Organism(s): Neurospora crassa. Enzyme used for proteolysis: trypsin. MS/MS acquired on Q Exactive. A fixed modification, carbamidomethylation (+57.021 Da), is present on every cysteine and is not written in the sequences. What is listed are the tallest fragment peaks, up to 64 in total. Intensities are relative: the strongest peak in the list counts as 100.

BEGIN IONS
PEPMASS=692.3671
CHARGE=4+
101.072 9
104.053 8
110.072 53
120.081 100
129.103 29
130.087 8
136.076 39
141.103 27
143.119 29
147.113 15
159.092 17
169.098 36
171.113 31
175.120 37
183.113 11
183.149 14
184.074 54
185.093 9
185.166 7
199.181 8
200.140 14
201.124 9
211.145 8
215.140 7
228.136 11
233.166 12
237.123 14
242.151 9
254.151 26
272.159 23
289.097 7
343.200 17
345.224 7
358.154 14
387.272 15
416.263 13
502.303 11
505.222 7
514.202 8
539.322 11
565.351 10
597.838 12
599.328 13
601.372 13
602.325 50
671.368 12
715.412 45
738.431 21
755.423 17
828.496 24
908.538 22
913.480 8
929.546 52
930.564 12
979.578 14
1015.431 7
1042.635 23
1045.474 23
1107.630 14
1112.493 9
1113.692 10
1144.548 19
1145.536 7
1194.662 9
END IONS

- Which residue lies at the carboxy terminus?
  R = arginine.

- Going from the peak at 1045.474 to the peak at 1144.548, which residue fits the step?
  A difference of 99.074 is observed; it matches valine (V), residue mass 99.068.

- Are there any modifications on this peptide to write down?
  Modifications to report: none.

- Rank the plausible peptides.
  FGDIVHNFDVLPAFSGAAGLHVDLVR
Match probability: 99%

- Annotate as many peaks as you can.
  * 120.081 = immonium F
* 110.072 = immonium H
* 175.120 = y1
* 1045.474 = b9
* 908.538 = y8
* 738.431 = y6
* 1144.548 = b10
* 755.423 = y15^2+
* 387.272 = y3
* 1107.630 = y11
* 979.578 = y9
* 601.372 = y5
* 671.368 = y13^2+
* 597.838 = y12^2+
* 502.303 = y4
* 242.151 = int AGL
* 1194.662 = y12

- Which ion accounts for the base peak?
  m/z 120.081 is assigned as immonium F, that is, the immonium ion of phenylalanine.

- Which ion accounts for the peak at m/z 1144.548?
  The signal at m/z 1144.548 is annotated b10: the first 10 residues (FGDIVHNFDV), charge 1+.

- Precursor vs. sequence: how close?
  From the calculated m/z, 692.3645, an error of +3.7 ppm follows.